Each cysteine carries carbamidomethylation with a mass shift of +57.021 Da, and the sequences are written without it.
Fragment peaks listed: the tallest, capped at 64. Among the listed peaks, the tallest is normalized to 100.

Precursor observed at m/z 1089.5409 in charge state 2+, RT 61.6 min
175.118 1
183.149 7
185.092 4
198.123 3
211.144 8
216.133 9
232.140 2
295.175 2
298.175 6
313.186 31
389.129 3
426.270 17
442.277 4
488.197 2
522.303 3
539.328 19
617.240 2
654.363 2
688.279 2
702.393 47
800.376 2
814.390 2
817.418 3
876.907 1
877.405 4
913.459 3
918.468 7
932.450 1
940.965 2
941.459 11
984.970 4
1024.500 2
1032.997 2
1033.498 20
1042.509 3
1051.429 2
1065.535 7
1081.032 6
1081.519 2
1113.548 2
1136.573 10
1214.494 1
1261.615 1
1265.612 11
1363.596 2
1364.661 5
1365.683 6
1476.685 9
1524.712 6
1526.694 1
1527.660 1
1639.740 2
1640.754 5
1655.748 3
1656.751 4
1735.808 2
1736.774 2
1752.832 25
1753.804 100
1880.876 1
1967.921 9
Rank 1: IPSKPMCVEAFTDYPPLGR - firm, 99%
Modified residues: only the fixed ones
Theoretical neutral mass: 2177.0649 Da
Error: +1.1 ppm
Intensity explained: 57%
Organism: Sordaria macrospora
Termini: one end was not made by the enzyme
Order taken from the database: P16-L17
Fragment ions: 175.12 is y1 +R | 232.14 is y2 +G | 442.28 is y4 +PL | 539.33 is y5 +P | 702.39 is y6 +Y | 817.42 is y7 +D | 918.47 is y8 +T | 1065.54 is y9 +F | 1136.57 is y10 +A | 1265.61 is y11 +E | 1524.71 is y13 +CV | 1655.75 is y14 +M | 876.91 is y15^2+ +P | 1967.92 is y17 +SK | 1033.00 is y18^2+ +P | 211.14 is b2 +IP | 298.18 is b3 +S | 426.27 is b4 +K | 654.36 is b6 +PM | 814.39 is b7 +C | 913.46 is b8 +V | 1042.51 is b9 +E | 1113.55 is b10 +A | 1476.69 is b13 +FTD | 1639.74 is b14 +Y | 522.30 is y5-NH3 | 932.45 is y16-NH3^2+ | 1024.50 is b9-H2O | 183.15 is a2 | 1081.03 is precursor-NH3^2+ | 185.09 is PS internal | 198.12 is SK-H2O internal | 216.13 is SK internal | 295.18 is PSK-H2O internal | 313.19 is PSK internal | 389.13 is PMC internal | 488.20 is PMCV internal | 617.24 is PMCVE internal | 688.28 is PMCVEA internal | 1656.75 is y14 isotope

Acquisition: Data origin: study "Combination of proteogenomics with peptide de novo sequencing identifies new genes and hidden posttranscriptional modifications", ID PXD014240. The sample derives from Sordaria macrospora. Recorded for this sample: strain: R19027 (wild type); genotype: wild type; genome: PRJNA391581; material: mycelium; time: 7 days; medium: BMM liquid medium; method: trypsin digestion, pH 8. Proteolysis was carried out with trypsin.